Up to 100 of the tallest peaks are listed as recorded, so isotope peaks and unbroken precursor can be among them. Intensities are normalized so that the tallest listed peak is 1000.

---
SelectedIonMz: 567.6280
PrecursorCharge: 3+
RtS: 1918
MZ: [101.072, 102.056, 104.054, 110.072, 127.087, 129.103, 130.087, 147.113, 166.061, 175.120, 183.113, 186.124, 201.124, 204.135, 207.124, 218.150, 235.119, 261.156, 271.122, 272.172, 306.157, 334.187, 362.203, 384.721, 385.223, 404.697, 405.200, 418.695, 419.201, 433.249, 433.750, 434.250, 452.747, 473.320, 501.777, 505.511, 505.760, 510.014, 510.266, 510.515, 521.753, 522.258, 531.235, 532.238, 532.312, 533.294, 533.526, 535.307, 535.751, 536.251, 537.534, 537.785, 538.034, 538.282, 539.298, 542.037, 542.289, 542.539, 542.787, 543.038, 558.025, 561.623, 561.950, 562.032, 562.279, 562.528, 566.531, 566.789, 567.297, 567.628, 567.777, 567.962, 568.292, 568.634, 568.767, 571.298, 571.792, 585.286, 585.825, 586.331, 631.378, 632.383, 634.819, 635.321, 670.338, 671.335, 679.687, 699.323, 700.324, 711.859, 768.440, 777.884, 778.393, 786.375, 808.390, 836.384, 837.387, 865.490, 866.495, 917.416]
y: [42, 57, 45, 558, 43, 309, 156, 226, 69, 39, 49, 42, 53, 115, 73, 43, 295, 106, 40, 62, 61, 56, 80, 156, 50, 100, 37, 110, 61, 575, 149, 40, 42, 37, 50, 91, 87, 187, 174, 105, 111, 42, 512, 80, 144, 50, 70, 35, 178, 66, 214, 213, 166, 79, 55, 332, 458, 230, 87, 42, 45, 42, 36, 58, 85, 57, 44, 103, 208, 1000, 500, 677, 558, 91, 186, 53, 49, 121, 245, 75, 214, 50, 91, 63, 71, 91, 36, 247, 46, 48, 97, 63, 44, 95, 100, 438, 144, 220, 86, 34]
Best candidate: MRQDPAHPHVVATGGK
Reliability: almost certain
Calculated mass: 1699.8577 Da | Precursor mass error: +2.7 ppm | Share of listed intensity explained: 58% | Protein's organism: Homo sapiens | Measured neutral mass: 1699.862 Da | Order not shown by the fragments: M1-D4, P5-A6
Explained peaks:
101.072: immonium Q
104.054: immonium M
110.072: immonium H
129.103: y1-H2O
130.087: y1-NH3
147.113: y1
186.124: y2-H2O
204.135: y2
207.124: int HP-CO
235.119: int HP
261.156: y3
271.122: b2-NH3
306.157: int PAH
334.187: int PHV
362.203: y4
384.721: y8(2+)
385.223: y8(2+) isotope
418.695: b7(2+)
419.201: b7(2+) isotope
501.777: y10(2+)
531.235: b4
532.238: b4 isotope
532.312: y6
535.751: b9(2+)
536.251: b9(2+) isotope
561.623: parent-H2O(3+)
561.950: parent-NH3(3+)
567.628: parent(3+)
567.962: parent(3+) isotope
568.292: parent(3+) 2nd isotope
585.286: b10(2+)
585.825: y12(2+)
586.331: y12(2+) isotope
631.378: y7
632.383: y7 isotope
634.819: b11(2+)
635.321: b11(2+) isotope
670.338: b12(2+)
699.323: b6
700.324: b6 isotope
711.859: b13-H2O(2+)
768.440: y8
777.884: b15(2+)
778.393: b15(2+) isotope
808.390: a7
836.384: b7
837.387: b7 isotope
865.490: y9
866.495: y9 isotope

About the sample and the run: Sample organism: Homo sapiens. Sample conditions: material: cell line; strain: IGROV1CP. Digested with trypsin. Fragmentation = HCD.